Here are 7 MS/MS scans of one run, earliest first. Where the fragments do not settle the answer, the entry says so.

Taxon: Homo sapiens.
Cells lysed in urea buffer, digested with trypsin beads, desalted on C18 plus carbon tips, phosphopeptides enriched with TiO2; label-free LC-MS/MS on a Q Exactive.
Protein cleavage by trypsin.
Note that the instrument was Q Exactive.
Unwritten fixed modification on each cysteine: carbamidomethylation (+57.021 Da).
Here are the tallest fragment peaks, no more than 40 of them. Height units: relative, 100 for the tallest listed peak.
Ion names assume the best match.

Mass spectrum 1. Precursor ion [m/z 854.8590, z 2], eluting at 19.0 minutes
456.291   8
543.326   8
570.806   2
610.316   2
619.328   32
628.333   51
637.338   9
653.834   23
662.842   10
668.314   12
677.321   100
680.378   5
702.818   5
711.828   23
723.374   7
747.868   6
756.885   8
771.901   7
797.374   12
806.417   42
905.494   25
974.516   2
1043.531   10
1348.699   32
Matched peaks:
y4: 456.29
y5: 543.33
y12-H3PO4++: 628.33
y12-H2O++: 668.31
y12++: 677.32
y6: 680.38
y13-H3PO4++: 711.83
y8: 905.49
y9-H3PO4: 974.52
ID: TSS[Phospho]PPSS[Phospho]PQHSPALR (prob. 80%); or TSS[Phospho]PPS[Phospho]SPQHSPALR (prob. 15%)
Localization is not certain.
Source protein: PR domain zinc finger protein 2 (PRDM2, Q13029)

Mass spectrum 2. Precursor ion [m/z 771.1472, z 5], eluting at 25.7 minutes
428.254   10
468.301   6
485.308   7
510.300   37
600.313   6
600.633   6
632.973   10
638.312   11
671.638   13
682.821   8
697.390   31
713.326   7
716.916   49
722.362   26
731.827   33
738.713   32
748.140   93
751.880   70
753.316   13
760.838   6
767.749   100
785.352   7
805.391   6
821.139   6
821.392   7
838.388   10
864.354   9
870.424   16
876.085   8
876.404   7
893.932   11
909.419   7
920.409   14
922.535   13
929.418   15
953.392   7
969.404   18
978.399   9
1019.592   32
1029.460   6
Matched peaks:
y4: 485.31
y9++: 510.30
y16+++: 632.97
y6: 697.39
y13++: 716.92
precursor-NH3^5: 767.75
b7-H3PO4: 785.35
y23+++: 909.42
y8: 922.54
b16-H3PO4++: 929.42
b16-H2O++: 969.40
b16++: 978.40
y9: 1019.59
ID: ESEKS[Phospho]LENETLNKEEDCHS[Phospho]PTSKPPKPDQPLK (prob. 25%); or ES[Phospho]EKSLENETLNKEEDCHS[Phospho]PTSKPPKPDQPLK (prob. 25%); or ES[Phospho]EKS[Phospho]LENETLNKEEDCHSPTSKPPKPDQPLK (prob. 10%); or ESEKS[Phospho]LENET[Phospho]LNKEEDCHSPTSKPPKPDQPLK (prob. 10%)
Localization is not certain.

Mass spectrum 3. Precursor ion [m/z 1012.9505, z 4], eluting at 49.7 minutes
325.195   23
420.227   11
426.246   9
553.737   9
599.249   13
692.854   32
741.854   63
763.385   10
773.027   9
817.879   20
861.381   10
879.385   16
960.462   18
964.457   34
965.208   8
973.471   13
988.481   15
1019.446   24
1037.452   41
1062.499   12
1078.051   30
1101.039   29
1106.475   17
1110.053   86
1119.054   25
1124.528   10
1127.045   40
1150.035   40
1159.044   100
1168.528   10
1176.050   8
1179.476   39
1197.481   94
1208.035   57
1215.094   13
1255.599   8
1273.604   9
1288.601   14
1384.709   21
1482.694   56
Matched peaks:
b11++: 599.25
y6: 763.39
b15++: 817.88
b8-H2O: 861.38
b8: 879.39
b10-H2O: 1019.45
b10: 1037.45
b20++: 1101.04
y20-H3PO4++: 1159.04
b11-H2O: 1179.48
b11: 1197.48
y20++: 1208.04
b23++: 1255.60
ID: EGPTDHLESACPLNLPLQNNHTAADM[Oxidation]YLS[Phospho]PVRS[Phospho]PK (prob. 35%); or EGPTDHLESACPLNLPLQNNHTAADM[Oxidation]Y[Phospho]LSPVRS[Phospho]PK (prob. 15%); or EGPTDHLESACPLNLPLQNNHT[Phospho]AADM[Oxidation]YLSPVRS[Phospho]PK (prob. 5%)
Localization is not certain.

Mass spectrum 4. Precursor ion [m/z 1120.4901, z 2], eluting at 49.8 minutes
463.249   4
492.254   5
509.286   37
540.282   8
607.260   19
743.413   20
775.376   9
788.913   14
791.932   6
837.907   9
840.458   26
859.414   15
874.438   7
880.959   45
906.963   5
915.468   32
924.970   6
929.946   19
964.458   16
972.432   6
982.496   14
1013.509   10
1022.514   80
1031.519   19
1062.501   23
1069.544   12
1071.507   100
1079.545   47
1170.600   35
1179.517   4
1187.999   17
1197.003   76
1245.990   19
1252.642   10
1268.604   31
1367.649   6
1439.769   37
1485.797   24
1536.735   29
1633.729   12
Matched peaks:
int PSHGL: 492.25
y5-H3PO4: 509.29
y5: 607.26
b8-H3PO4: 775.38
y15-H3PO4++: 788.91
y15++: 837.91
b9-H3PO4: 874.44
y17-H3PO4++: 880.96
y17++: 929.95
y18-H3PO4++: 964.46
y10-H3PO4: 1069.54
precursor-H3PO4++: 1071.51
y11-H3PO4: 1170.60
y12: 1367.65
y14-H3PO4: 1439.77
b15: 1633.73
ID: VDS[Phospho]PSHGLVTSSLCIPS[Phospho]PAR (prob. 90%)
Modifications: phosphorylation on S3 and phosphorylation on S17
Elemental formula: C88H148N26O36P2S
Monoisotopic mass: 2238.9746 Da
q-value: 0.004
Source protein: Death domain-associated protein 6 (DAXX, Q9UER7)

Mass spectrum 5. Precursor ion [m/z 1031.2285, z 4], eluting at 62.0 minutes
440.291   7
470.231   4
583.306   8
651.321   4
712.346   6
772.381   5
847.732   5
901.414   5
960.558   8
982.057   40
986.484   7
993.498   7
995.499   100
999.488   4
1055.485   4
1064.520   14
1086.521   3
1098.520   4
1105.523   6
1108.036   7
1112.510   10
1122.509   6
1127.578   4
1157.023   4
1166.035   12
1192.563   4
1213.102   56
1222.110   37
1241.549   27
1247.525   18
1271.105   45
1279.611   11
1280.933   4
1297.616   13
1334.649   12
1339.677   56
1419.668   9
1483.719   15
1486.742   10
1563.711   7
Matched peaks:
y4: 440.29
b5-H3PO4: 470.23
b6-H3PO4: 583.31
int PPATHF: 651.32
b7-H3PO4: 712.35
y23+++: 847.73
y18-H2O++: 986.48
y18++: 995.50
b11-H3PO4: 1112.51
y20++: 1122.51
y10: 1127.58
y21-H2O++: 1157.02
y21++: 1166.04
y23-H3PO4++: 1222.11
b24-NH3++: 1241.55
y23++: 1271.11
b13-H3PO4: 1297.62
y12: 1339.68
b15-H3PO4: 1483.72
y13: 1486.74
b15-H2O: 1563.71
ID: S[Phospho]VVSDLEADDVKGSVPLSSS[Phospho]PPATHFPDETEITNPVPK (prob. 40%); or SVVS[Phospho]DLEADDVKGSVPLSSS[Phospho]PPATHFPDETEITNPVPK (prob. 30%); or S[Phospho]VVSDLEADDVKGSVPLSS[Phospho]SPPATHFPDETEITNPVPK (prob. 5%)
Localization is not certain.

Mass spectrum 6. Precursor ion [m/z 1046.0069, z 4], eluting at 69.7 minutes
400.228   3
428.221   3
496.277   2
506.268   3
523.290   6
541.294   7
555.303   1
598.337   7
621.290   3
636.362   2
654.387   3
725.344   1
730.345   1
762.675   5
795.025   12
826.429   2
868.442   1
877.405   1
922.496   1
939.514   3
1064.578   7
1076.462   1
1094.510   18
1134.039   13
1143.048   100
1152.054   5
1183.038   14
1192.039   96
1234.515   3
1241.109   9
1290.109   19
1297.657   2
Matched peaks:
y3: 400.23
b4: 428.22
b5-H2O: 523.29
b5: 541.29
y5: 598.34
int PPPVDD: 621.29
b6-H2O: 636.36
b6: 654.39
y20+++: 762.68
y21+++: 795.03
b8: 826.43
b9-NH3: 922.50
b9: 939.51
y9: 1076.46
y20-H3PO4++: 1094.51
y21-H3PO4++: 1143.05
y21-H2O++: 1183.04
y21++: 1192.04
y11: 1234.52
y23-H3PO4++: 1241.11
y23++: 1290.11
b13-H2O: 1297.66
ID: EALNIIGDISTSTVSTPVPPPVDDTWLQSASSHS[Phospho]PTPQR (prob. 55%); or EALNIIGDISTSTVSTPVPPPVDDTWLQSASS[Phospho]HSPTPQR (prob. 15%); or EALNIIGDISTSTVSTPVPPPVDDTWLQSAS[Phospho]SHSPTPQR (prob. 10%)
Localization is not certain.

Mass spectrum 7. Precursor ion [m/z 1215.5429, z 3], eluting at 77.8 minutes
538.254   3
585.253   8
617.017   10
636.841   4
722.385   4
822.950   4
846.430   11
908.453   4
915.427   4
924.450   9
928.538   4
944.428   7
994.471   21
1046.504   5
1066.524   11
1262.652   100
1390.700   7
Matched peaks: -
ID: unidentified